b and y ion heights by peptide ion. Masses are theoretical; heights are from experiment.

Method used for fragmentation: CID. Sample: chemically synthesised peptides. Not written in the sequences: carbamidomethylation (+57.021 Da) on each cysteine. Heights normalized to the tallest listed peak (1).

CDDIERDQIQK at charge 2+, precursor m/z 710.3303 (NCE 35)
275.171 0.09 y2
276.065 0.07 b2
388.255 0.09 y3
391.092 0.26 b3
452.677 0.02 b7²⁺
458.746 0.02 y7²⁺
504.176 0.05 b4
515.288 0.46 y8²⁺
516.314 0.39 y4
573.248 1.00 b9²⁺
630.315 0.05 y10²⁺
631.341 0.12 y5
633.218 0.09 b5
637.278 0.21 b10²⁺
787.442 0.21 y6
789.320 0.07 b6
904.346 0.75 b7
916.485 0.14 y7
1029.569 0.11 y8
1032.405 0.32 b8
1144.596 0.12 y9
1145.489 0.72 b9
1273.548 0.53 b10

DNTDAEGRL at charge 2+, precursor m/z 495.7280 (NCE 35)
230.077 0.49 b2
237.637 0.34 y4²⁺
288.203 0.08 y2
331.125 0.30 b3
345.224 1.00 y3
381.193 0.11 y7²⁺
430.181 0.73 b8²⁺
438.215 0.16 y8²⁺
446.152 0.40 b4
474.267 0.89 y4
517.189 0.28 b5
545.304 0.98 y5
646.231 0.33 b6
660.331 0.90 y6
703.253 0.04 b7
761.379 0.95 y7
859.354 0.37 b8

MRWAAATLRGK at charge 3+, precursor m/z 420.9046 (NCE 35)
147.113 0.04 y1
204.134 0.02 y2
237.618 0.08 b3²⁺
273.136 0.06 b4²⁺
288.149 0.47 b2
308.655 0.13 b5²⁺
323.206 0.40 y6²⁺
344.173 0.09 b6²⁺
358.724 0.13 y7²⁺
360.235 0.17 y3
394.243 0.08 y8²⁺
473.319 0.51 y4
474.228 0.19 b3
487.283 0.09 y9²⁺
529.290 0.17 b9²⁺
545.265 1.00 b4
557.801 0.23 b10²⁺
565.333 0.08 y10²⁺
574.367 0.79 y5
616.302 0.53 b5
645.404 0.34 y6
687.340 0.28 b6
716.441 0.06 y7
788.387 0.04 b7

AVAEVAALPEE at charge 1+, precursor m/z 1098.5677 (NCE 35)
374.156 0.01 y3
470.261 0.01 b5
487.240 0.02 y4
541.298 0.03 b6
612.335 0.15 b7
725.419 1.00 b8
822.472 0.01 b9
951.515 0.02 b10

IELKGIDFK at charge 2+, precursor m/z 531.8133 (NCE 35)
242.660 0.03 b4²⁺
243.134 0.10 b2
294.181 0.71 y2
356.218 0.02 b3
409.208 0.02 y3
410.750 0.18 y7²⁺
475.271 0.04 y8²⁺
484.313 0.02 b4
522.292 0.07 y4
579.314 0.12 y5
654.419 0.03 b6
707.409 0.07 y6
769.445 1.00 b7
820.493 0.21 y7
916.514 0.03 b8

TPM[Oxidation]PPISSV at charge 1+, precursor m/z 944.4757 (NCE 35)
443.196 0.01 b4
502.287 0.07 y5
599.340 1.00 y6
653.333 0.15 b6
740.365 0.13 b7
746.375 0.29 y7
827.397 0.09 b8
843.428 0.03 y8